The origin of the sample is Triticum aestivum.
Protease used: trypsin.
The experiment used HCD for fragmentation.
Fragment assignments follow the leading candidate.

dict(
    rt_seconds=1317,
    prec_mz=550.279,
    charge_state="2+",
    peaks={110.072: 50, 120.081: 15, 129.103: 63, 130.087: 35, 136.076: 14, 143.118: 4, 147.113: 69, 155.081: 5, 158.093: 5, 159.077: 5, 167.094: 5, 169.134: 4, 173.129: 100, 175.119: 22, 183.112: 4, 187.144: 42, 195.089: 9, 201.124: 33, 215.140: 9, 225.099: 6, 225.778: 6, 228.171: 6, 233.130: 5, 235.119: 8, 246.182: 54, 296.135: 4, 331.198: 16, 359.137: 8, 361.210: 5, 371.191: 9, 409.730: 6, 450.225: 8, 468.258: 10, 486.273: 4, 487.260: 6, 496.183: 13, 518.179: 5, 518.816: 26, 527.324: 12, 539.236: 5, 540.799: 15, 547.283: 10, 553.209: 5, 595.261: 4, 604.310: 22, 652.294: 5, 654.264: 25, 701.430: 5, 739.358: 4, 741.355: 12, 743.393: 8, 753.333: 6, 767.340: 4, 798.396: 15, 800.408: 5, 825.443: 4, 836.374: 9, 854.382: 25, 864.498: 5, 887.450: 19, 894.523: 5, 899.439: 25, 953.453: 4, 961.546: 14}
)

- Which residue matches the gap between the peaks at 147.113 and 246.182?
  The observed gap, 99.069, agrees with the residue mass of valine (V), 99.068.

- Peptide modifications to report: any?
  None.

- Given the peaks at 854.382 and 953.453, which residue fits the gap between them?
  For a gap of 99.071, the match is valine (V), with residue mass 99.068.

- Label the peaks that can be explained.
  110.072: imm(H); 129.103: y1-H2O; 130.087: y1-NH3; 147.113: y1; 159.077: internal TG; 167.094: internal GH-CO; 173.129: a2; 183.112: b2-H2O; 187.144: internal LT-CO; 195.089: internal GH; 201.124: b2; 215.140: internal LT; 228.171: y2-H2O; 246.182: y2; 296.135: internal TGH; 359.137: internal GWD; 361.210: y3; 371.191: y6 2+; 450.225: y8 2+; 547.283: y4; 604.310: y5; 739.358: b7; 798.396: y7; 836.374: b8-H2O; 854.382: b8; 899.439: y8; 953.453: b9

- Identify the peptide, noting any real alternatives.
  SLTGHGWDVK
P(correct): 99%

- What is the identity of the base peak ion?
  The identity of the m/z 173.129 peak is a2: the first 2 residues (SL), charge 1+, minus CO.

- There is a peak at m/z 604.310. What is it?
  m/z 604.310 represents y5, namely the last 5 residues (GWDVK), charge 1+.

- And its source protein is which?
  IFT140 first beta-propeller domain-containing protein (CFC21_070639, A0A9R1KS29), residues 284 to 293; number of other genes with the same peptide: 2.